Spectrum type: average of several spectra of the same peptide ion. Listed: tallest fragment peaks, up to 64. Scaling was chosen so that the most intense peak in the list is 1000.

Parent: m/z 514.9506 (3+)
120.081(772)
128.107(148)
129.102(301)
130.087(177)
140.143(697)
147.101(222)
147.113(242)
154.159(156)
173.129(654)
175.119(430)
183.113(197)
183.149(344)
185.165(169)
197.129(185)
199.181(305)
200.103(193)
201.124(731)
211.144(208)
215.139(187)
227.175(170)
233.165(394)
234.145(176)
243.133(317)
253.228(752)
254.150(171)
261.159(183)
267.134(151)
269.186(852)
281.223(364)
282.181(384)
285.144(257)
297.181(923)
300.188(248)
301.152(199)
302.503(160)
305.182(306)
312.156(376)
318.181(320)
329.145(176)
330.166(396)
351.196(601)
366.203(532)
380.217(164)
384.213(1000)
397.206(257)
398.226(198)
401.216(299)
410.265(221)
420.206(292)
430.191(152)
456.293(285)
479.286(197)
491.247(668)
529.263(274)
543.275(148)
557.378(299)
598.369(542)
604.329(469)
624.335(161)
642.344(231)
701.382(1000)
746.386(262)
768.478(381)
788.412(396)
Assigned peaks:
- 147.113: y1
- 234.145: y2
- 305.182: y3
- 420.206: y4
- 491.247: y5
- 604.329: y6
- 701.382: y7
- 351.196: y7++
- 788.412: y8
- 201.124: b2
- 529.263: b5
- 642.344: b6
- 129.102: y1-H2O
- 130.087: y1-NH3
- 183.113: b2-H2O
- 254.150: b3-H2O
- 624.335: b6-H2O
- 173.129: a2
- 282.181: int. PLA
- 301.152: int. TAQ
- 329.145: int. AQE
- 397.206: int. PLAD
- 430.191: int. TAQE
Candidate: VTAQELLSPLADASK
Chance of being right: 99%
Explained intensity: 36%; Backbone bonds with an ion: 11 of 14; Residues whose order the peaks leave open: V1-T2, A3-E5

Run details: The sample originates from Escherichia coli. The spectra were recorded with HCD fragmentation.